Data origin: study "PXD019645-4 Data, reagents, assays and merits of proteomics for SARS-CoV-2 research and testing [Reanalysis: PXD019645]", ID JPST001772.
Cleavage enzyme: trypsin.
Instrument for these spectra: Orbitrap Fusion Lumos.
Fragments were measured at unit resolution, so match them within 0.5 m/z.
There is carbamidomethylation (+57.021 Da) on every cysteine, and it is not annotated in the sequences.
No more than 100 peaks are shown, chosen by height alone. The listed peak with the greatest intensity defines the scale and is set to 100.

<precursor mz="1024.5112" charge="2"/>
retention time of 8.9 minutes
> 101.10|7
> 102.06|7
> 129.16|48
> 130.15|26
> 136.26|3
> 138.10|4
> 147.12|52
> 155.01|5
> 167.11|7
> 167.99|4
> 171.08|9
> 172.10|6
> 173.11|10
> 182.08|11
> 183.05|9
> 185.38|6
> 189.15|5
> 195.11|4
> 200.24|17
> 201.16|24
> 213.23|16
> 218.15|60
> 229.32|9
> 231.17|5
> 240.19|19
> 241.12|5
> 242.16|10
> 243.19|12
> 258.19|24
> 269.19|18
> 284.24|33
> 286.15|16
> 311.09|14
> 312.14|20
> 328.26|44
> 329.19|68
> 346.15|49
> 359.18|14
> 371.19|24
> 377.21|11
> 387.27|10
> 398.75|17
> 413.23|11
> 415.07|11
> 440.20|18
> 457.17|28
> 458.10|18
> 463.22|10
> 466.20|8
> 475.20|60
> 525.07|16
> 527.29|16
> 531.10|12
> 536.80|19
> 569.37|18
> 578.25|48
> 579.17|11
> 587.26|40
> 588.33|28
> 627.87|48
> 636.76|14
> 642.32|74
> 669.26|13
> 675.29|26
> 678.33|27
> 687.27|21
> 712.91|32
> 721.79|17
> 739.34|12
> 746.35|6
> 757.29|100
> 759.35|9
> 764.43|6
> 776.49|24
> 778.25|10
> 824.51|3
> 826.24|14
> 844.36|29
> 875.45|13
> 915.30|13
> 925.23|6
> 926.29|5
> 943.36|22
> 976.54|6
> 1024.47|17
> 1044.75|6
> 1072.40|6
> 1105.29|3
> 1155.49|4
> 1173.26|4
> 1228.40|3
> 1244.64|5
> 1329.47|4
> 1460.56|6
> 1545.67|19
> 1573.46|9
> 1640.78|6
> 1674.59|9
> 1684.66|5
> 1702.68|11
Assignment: ERLQDDSVETVTSIEQAK (99%)
Modified residues: none
Elemental formula: C84H142N24O35
Calculated monoisotopic mass: 2047.0069 Da
Matched intensity: 56%
Cleavages seen: 15 of 17
Residues the ladder does not order: E1-R2, L3-Q4
Fragment ions: 102.06 -> a1 | 129.16 -> y1-H2O | 147.12 -> y1 | 201.16 -> y2-NH3 | 218.15 -> y2 | 258.19 -> a2 | 269.19 -> b2-NH3 | 286.15 -> b2 | 328.26 -> y3-H2O | 329.19 -> y3-NH3 | 346.15 -> y3 | 371.19 -> a3 | 457.17 -> y4-H2O | 475.20 -> y4 | 527.29 -> b4 | 536.80 -> b9++ | 587.26 -> b10++ | 588.33 -> y5 | 636.76 -> b11++ | 642.32 -> b5 | 675.29 -> y6 | 687.27 -> b12++ | 739.34 -> b6-H2O | 757.29 -> b6 | 759.35 -> y7-NH3 | 776.49 -> y7 | 844.36 -> b7 | 875.45 -> y8 | 943.36 -> b8 | 976.54 -> y9 | 1072.40 -> b9 | 1155.49 -> b10-H2O | 1244.64 -> a11 | 1460.56 -> b13 | 1684.66 -> b15-H2O | 1702.68 -> b15